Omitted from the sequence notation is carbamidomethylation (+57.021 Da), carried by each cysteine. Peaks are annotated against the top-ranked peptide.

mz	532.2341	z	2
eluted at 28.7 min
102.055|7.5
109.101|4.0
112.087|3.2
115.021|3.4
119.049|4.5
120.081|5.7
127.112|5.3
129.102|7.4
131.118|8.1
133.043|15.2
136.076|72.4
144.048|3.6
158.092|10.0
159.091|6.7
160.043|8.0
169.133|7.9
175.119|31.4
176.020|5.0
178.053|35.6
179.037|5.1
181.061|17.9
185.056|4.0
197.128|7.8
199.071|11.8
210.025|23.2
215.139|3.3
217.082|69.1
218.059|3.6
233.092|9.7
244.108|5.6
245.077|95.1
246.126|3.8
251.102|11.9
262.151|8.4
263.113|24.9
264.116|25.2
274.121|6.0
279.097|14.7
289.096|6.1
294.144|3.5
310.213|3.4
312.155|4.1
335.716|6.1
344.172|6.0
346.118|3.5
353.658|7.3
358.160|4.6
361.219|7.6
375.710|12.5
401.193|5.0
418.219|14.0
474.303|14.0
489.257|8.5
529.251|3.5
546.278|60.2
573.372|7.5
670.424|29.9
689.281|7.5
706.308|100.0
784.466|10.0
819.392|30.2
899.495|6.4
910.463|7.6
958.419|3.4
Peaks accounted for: 102.06: imm(E) | 112.09: imm(R-NH3) | 133.04: imm(C(cam)) | 158.09: y1-NH3 | 159.09: imm(W) | 175.12: y1 | 217.08: a2 | 218.06: int. CG | 244.11: int. GW | 245.08: b2 | 246.13: int. IC-CO | 274.12: int. IC | 289.10: int. CGA | 344.17: y2-NH3 | 346.12: int. CGAG | 353.66: y6²⁺ | 358.16: b3 | 401.19: y3-NH3 | 418.22: y3 | 489.26: y4 | 529.25: y5-NH3 | 546.28: y5 | 689.28: y6-NH3 | 706.31: y6 | 819.39: y7
Match: DEICGAGWR
Estimated confidence: firm
Molecular formula: C44H66N14O15S
Calculated monoisotopic mass: 1062.4553 Da
Precursor mass error: -1.5 ppm
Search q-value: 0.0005
Precursor neutral mass: 1062.454 Da
Residues whose order the peaks leave open: D1-E2, G7-W8

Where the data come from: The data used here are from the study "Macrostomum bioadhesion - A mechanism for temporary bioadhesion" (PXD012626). Sample source (organism): Macrostomum lignano. Sample details: strain: DV1; material: adhesive footprints. Protease: trypsin. The peptide ions were fragmented by HCD; the mass spectrometer was Q Exactive.